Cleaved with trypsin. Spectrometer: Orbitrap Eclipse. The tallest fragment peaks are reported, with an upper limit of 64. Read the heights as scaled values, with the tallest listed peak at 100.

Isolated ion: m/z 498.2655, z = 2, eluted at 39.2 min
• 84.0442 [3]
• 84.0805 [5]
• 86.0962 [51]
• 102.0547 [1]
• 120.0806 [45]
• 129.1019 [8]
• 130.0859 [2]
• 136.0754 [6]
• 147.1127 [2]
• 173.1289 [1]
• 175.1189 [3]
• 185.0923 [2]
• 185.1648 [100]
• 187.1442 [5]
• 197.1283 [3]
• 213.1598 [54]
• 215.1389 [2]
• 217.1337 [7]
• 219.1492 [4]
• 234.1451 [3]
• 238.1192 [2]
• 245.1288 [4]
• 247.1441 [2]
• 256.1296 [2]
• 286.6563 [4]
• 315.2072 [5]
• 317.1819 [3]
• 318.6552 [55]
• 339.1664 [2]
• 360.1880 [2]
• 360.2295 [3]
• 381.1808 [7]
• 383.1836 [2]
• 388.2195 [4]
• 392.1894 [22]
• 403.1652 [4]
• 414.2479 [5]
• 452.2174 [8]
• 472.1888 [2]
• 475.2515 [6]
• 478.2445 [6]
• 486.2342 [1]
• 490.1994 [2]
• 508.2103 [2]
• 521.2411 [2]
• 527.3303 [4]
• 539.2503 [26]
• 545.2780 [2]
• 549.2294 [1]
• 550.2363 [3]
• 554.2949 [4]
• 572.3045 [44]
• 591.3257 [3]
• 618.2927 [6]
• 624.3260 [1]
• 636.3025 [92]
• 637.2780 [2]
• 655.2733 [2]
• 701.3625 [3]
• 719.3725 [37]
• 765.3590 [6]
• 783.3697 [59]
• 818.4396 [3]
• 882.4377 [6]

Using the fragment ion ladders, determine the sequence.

The precursor m/z of 498.2655 at charge 2+ translates to a neutral mass of 994.516 Da.

Here is the y series, read from the C-terminus and starting from water plus a proton (19.018):
y1 147.1127: +128.0949 = K
y2 234.1451: +87.0324 = S
y3 381.1808: +147.0357 = M(+15.99)
y4 452.2174: +71.0366 = A
y5 539.2503: +87.0329 = S
y6 636.3025: +97.0522 = P
y7 783.3697: +147.0672 = F
y8 882.4377: +99.0680 = V
MH+ - last y ion: 113.09 = L/I

The b ions, taken from the N-terminus, build up from a proton (1.007):
b2 213.1598: +212.1525 = possibly L/I + V (order not shown)
b3 360.2295: +147.0697 = F

The matched peptide reads IVFPSAM(ox)SK and has a calculated mass of 994.516 Da. The mass differences alone cannot distinguish L from I.

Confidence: very strong, 99%
Peak annotations:
147.1127	y1
234.1451	y2
381.1808	y3
452.2174	y4
539.2503	y5
636.3025	y6
318.6552	y6(2+)
783.3697	y7
392.1894	y7(2+)
882.4377	y8
213.1598	b2
360.2295	b3
129.1019	y1-H2O
130.0859	y1-NH3
317.1819	y3-CH4SO
388.2195	y4-CH4SO
475.2515	y5-CH4SO
521.2411	y5-H2O
572.3045	y6-CH4SO
618.2927	y6-H2O
286.6563	y6-CH4SO(2+)
719.3725	y7-CH4SO
765.3590	y7-H2O
360.1880	y7-CH4SO(2+)
383.1836	y7-H2O(2+)
818.4396	y8-CH4SO
185.1648	a2
185.0923	internal-PS
217.1337	internal-FP-CO
219.1492	internal-VF-CO
238.1192	internal-PSA-H2O
245.1288	internal-FP
247.1441	internal-VF
256.1296	internal-PSA
403.1652	internal-PSAM(ox)
490.1994	internal-PSAM(ox)S
84.0805	Imm-K-NH3
86.0962	Imm-L/I
120.0806	Imm-F